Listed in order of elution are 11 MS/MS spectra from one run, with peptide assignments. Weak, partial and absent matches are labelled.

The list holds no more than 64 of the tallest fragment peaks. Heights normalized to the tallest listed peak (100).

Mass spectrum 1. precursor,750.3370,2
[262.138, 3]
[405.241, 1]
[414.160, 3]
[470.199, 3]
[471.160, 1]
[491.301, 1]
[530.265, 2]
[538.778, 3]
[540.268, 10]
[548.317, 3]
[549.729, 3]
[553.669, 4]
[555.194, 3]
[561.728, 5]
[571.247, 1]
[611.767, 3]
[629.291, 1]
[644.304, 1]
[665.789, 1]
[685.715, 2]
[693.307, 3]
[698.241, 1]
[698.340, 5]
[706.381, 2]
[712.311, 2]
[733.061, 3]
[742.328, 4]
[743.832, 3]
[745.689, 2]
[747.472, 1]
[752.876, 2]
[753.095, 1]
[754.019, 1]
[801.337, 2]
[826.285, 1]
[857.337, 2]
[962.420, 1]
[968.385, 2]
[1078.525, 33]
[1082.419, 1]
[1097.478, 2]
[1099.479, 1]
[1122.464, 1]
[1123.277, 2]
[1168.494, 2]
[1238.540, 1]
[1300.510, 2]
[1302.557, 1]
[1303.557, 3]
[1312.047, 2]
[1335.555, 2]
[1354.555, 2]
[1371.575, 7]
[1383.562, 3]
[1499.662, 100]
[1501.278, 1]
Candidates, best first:
#1 KAAFTEC[Carbamidomethyl]C[Carbamidomethyl]QAADK (favoured, 65%)
#2 something else (outside chance, 35%)
Explained peaks: 262.138: y2, 1082.419: y9, 1300.510: y11, 1371.575: y12, 968.385: b8, 1238.540: b11, 1354.555: y12-17, 1335.555: b12-18, 1499.662: precursor

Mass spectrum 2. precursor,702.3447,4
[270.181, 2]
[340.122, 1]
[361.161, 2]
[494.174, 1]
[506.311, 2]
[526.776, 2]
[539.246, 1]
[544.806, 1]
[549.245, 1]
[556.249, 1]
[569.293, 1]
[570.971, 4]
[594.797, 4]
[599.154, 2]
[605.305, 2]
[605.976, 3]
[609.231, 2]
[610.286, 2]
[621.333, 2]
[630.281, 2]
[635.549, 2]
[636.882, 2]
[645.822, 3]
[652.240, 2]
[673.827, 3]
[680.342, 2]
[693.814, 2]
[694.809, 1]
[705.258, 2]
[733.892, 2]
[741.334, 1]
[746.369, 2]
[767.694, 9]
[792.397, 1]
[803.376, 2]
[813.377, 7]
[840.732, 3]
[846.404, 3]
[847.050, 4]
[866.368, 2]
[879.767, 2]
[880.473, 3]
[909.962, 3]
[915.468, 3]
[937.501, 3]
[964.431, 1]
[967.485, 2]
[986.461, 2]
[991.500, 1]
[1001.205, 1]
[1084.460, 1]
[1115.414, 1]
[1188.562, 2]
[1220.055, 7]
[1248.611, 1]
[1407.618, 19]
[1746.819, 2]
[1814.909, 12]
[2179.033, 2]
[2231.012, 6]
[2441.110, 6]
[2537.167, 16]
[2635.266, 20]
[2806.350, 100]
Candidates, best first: not identified

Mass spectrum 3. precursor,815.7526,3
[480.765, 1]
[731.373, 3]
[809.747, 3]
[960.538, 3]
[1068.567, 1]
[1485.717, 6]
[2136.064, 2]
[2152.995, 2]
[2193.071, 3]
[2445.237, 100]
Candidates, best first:
#1 GPVGPSGPPGKDGTSGHP[Oxidation]GPIGPPGPR (outside chance, 15%)
#2 GPVGPSGPPGKDGTSGHPGPIGPP[Oxidation]GPR (outside chance, 15%)
#3 something else (favoured, 70%)
Explained peaks for the first candidate: 960.538: y10, 480.765: y10^2+, 1485.717: b17, 809.747: precursor-18^3+, 2445.237: precursor

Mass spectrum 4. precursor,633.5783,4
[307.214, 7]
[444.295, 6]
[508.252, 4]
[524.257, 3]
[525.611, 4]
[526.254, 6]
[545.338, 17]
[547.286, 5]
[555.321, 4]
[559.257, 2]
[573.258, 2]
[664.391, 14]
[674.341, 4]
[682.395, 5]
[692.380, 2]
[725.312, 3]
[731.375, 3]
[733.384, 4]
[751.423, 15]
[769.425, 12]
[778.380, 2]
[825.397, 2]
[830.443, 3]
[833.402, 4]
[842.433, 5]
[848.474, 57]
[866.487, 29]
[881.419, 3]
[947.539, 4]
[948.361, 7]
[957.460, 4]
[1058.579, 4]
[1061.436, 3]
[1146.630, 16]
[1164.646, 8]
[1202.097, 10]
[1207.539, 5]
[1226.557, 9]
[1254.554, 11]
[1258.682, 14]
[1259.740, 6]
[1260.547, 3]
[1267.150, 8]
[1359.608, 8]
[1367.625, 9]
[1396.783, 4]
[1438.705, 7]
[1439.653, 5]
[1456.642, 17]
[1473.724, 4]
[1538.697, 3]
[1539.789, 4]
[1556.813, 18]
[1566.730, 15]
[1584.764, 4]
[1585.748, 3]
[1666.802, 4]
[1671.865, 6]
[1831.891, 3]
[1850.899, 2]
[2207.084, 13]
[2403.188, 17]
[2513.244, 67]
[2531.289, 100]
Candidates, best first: none found

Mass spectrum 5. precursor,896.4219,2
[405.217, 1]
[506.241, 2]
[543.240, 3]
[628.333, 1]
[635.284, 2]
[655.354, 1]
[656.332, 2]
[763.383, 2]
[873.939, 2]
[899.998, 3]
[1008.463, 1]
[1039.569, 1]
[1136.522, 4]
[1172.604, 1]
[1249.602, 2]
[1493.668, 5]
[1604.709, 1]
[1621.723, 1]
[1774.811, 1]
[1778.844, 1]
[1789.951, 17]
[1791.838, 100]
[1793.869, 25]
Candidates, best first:
#1 [Carbamidomethyl]-LQDEIQNMKEEMAR (uncertain, 40%)
#2 something else (uncertain, 60%)
Explained peaks: 506.241: y4, 635.284: y5, 763.383: y6, 1008.463: y8, 1136.522: y9, 1249.602: y10, 1493.668: y12, 1621.723: y13, 543.240: b4, 656.332: b5, 1604.709: y13-17, 628.333: a5, 1791.838: precursor

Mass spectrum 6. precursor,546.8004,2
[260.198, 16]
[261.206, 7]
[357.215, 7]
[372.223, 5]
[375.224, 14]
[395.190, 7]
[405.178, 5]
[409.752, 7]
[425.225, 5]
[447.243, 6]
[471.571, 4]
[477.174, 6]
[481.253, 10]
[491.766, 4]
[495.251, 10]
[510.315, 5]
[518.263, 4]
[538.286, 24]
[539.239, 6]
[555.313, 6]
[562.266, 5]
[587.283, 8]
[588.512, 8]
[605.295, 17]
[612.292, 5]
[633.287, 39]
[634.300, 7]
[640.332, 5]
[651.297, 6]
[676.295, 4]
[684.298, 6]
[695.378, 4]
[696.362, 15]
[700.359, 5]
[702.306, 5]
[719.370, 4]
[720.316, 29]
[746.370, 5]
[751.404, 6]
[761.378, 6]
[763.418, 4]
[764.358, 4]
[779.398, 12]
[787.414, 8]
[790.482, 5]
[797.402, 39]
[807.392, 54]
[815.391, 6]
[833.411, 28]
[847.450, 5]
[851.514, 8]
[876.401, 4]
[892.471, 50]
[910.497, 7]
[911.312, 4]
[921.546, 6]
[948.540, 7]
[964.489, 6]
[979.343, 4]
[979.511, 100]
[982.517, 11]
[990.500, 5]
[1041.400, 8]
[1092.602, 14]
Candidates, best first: no confident match

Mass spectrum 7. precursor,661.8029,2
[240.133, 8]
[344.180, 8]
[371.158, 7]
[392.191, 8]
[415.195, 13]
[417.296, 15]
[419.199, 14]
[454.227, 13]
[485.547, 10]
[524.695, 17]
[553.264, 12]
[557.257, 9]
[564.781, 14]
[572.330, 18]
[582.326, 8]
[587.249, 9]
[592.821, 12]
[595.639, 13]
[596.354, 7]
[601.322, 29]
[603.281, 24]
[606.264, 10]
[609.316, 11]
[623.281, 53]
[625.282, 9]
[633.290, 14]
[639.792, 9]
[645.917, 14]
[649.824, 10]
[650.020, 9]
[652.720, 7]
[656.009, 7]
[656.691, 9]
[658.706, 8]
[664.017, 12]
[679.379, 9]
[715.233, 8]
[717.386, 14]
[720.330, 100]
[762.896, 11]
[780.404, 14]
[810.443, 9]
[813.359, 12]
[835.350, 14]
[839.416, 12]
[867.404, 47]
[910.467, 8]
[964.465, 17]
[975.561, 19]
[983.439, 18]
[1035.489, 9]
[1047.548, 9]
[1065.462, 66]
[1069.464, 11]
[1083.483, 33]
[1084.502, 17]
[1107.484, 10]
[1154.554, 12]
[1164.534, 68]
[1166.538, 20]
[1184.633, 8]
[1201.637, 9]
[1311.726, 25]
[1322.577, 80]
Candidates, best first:
#1 GTVT[Dehydrated]DFPGFDER (uncertain, 55%)
#2 GTVTD[Dehydrated]FPGFDER (outside chance, 35%)
#3 something else (outside chance, 10%)
Explained peaks for the first candidate: 623.281: y5, 720.330: y6, 867.404: y7, 1065.462: y9, 1164.534: y10, 633.290: y11^2+, 603.281: b6, 240.133: b3-18

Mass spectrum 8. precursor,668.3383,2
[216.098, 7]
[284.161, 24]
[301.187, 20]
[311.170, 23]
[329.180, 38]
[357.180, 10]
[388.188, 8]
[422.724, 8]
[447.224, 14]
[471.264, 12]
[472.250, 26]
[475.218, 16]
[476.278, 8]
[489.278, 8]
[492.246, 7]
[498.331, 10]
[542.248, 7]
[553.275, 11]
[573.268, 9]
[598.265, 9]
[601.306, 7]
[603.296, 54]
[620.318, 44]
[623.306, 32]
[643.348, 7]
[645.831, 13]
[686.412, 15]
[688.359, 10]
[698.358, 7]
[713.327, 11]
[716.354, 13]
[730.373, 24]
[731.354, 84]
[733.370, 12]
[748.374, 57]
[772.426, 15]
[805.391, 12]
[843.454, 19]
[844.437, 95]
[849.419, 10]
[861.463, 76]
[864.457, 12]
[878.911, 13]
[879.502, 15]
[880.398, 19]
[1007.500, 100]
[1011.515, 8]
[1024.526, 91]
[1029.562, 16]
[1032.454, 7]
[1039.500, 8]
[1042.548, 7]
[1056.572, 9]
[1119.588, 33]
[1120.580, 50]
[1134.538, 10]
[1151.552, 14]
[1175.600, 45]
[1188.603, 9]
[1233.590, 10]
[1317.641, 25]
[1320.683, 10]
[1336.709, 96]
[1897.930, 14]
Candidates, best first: unassigned

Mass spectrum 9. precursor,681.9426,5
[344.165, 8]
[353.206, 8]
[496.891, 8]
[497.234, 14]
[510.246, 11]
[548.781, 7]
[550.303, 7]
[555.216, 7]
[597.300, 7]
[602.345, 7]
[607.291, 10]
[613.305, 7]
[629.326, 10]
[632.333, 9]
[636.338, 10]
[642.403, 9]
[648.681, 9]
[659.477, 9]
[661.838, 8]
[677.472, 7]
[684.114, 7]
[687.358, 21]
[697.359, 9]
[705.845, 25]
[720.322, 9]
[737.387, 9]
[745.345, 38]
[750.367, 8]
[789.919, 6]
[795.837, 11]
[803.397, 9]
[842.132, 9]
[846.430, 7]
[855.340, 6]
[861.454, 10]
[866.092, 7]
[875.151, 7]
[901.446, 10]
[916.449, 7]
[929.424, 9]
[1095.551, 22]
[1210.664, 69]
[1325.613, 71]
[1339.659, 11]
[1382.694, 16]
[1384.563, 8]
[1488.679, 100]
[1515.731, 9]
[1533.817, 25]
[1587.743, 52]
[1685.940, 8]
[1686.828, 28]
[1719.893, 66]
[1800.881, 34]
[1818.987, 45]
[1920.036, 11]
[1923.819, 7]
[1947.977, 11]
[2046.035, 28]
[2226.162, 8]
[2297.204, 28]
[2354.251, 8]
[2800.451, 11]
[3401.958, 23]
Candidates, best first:
#1 SVHWYQQKPGQAPVLVVYDDSDRPS[Dehydrated]GIPER (outside chance, 15%)
#2 SVHWYQQKPGQAPVLVVYDDSDRPSGIPE[Dehydrated]R (outside chance, 10%)
#3 something else (favoured, 75%)
Explained peaks for the first candidate: 737.387: y7, 1095.551: y10, 1325.613: y12, 1488.679: y13, 496.891: y13^3+, 1587.743: y14, 1686.828: y15, 510.246: b4, 929.424: b7, 1339.659: b11, 705.845: b12^2+, 1719.893: b15, 1818.987: b16, 597.300: b10-18^2+

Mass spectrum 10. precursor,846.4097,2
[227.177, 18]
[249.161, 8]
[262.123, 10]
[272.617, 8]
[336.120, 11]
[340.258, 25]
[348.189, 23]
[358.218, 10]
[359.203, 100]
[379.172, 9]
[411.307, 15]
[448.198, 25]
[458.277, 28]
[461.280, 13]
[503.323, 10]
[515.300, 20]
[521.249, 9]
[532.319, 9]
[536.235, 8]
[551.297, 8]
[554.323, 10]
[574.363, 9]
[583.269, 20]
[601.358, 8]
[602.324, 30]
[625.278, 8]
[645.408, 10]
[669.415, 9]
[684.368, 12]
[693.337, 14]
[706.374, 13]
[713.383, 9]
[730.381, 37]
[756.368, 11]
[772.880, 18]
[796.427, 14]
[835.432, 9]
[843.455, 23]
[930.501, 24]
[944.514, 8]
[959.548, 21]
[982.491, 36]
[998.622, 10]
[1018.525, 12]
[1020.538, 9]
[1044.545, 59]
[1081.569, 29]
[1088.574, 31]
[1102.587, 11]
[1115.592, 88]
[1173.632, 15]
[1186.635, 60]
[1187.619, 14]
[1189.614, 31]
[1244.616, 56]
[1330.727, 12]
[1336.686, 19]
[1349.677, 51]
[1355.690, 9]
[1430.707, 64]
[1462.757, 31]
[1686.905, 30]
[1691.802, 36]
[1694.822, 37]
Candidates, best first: no peptide assigned

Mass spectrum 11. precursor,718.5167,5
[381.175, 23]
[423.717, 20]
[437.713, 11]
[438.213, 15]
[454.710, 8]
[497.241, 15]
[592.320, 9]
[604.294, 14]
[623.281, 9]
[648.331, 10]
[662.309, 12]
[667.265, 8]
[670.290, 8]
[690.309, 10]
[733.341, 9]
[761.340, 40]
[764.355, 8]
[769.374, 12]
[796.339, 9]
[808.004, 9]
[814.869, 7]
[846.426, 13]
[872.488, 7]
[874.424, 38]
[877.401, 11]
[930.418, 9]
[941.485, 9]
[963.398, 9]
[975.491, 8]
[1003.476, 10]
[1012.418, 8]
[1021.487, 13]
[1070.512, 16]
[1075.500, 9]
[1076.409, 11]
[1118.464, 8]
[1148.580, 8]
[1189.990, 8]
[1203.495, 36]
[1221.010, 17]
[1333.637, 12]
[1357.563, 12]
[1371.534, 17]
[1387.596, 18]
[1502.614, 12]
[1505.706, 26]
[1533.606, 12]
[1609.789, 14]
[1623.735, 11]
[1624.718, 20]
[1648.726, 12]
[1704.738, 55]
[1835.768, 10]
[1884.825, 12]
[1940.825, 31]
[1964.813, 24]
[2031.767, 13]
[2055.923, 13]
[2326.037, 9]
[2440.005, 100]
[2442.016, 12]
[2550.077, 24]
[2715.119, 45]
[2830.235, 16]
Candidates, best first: not identified

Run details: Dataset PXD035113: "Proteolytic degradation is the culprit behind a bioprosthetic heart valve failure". The biological material was derived from Homo sapiens. Proteins were subjected to digestion with trypsin. The experiment used maXis as its mass spectrometer.